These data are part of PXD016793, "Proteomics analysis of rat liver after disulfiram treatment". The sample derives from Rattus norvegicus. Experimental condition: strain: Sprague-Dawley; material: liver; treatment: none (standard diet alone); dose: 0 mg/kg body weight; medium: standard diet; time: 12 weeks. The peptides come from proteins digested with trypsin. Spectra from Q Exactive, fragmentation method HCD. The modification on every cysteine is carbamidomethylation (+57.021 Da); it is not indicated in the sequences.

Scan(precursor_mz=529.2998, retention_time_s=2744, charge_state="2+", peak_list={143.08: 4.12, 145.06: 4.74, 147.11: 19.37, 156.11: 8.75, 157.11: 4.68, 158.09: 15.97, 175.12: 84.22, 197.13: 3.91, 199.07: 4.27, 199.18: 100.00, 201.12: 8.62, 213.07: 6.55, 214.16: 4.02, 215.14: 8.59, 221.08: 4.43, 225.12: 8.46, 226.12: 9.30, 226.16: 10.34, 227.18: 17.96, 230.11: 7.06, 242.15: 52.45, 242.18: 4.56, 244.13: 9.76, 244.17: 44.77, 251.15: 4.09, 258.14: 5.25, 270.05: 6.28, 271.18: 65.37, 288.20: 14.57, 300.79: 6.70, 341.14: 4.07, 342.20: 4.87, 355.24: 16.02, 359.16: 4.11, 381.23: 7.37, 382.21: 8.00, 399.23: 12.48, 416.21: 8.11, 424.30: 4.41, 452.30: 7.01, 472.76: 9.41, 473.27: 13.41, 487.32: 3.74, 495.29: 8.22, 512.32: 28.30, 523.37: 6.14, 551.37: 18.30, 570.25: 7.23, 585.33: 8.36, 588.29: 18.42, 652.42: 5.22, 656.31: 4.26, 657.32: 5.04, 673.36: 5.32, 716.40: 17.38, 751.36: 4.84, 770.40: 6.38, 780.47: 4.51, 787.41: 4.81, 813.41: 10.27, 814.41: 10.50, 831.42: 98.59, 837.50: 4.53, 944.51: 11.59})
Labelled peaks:
147.11  y1 +K
244.17  y2 +P
473.27  y4 +QT
716.40  y6 +KD
831.42  y7 +D
416.21  y7 2+
944.51  y8 +I
472.76  y8 2+
227.18  b2 +LI
342.20  b3 +D
585.33  b5 +KD
226.16  y2-H2O
813.41  y7-H2O
199.18  a2
230.11  internal QT
244.13  internal DK
359.16  internal DKD
814.41  y7-H2O M+1
Plausible peptides: {"LIDKDQTPK": "99%"}
Monoisotopic mass: 1056.5815 Da | Source protein: 3-hydroxyisobutyryl-CoA hydrolase, mitochondrial (Hibch, Q5XIE6) | Location: 349-357 | Taxon: Rattus norvegicus | Observed mass: 1056.585 Da | Termini: one end was not made by the enzyme | Order not shown by the fragments: K4-D5, Q6-T7